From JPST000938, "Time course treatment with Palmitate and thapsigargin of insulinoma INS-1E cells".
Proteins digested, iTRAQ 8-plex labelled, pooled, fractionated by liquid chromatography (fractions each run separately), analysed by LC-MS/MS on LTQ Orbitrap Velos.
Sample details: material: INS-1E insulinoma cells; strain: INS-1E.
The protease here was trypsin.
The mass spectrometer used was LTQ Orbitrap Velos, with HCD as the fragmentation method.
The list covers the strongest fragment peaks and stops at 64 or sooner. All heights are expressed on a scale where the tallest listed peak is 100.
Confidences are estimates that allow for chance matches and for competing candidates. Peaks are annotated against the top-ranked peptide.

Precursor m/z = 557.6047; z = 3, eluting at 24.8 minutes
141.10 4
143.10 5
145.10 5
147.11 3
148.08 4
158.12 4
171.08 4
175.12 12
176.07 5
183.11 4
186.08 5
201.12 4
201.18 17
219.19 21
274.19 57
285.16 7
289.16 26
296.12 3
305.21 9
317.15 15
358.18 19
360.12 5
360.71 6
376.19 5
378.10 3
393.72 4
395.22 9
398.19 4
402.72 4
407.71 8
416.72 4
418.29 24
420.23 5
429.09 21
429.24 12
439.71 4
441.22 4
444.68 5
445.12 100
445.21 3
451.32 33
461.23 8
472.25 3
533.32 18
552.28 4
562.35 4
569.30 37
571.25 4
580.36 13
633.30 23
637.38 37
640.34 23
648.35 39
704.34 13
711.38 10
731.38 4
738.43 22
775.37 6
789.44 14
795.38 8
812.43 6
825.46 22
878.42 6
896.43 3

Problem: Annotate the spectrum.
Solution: 175.12 is y1 +R, 274.19 is y2 +V, 633.30 is y5 +PM(ox)D, 317.15 is y5^2, 704.34 is y6 +A, 775.37 is y7 +A, 418.29 is b1 +(itraq8)-I, 533.32 is b2 +D, 648.35 is b3 +D, 795.38 is b4 +M(ox), 896.43 is b5 +T, 472.25 is y4-CH4SO, 569.30 is y5-CH4SO, 285.16 is y5-CH4SO^2, 640.34 is y6-CH4SO, 711.38 is y7-CH4SO, 812.43 is y8-CH4SO, 731.38 is b4-CH4SO, 878.42 is b5-H2O, 360.12 is int. PM(ox)D, 378.10 is int. DDM(ox), 305.21 is tag ion

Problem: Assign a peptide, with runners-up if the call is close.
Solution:
- (itraq8)-IDDM(ox)TAAPM(ox)DVR - 0.99

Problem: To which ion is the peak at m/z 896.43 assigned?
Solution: Assignment for m/z 896.43: b5, i.e. the first 5 residues (IDDMT), charge 1+.

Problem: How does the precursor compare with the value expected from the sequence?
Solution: m/z (calc) = 557.6059; error = -2.1 ppm.

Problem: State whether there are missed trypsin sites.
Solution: None present.

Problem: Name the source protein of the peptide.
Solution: Replication protein A 32 kDa subunit (Rpa2, Q63528, Rattus norvegicus), residues 94 to 105.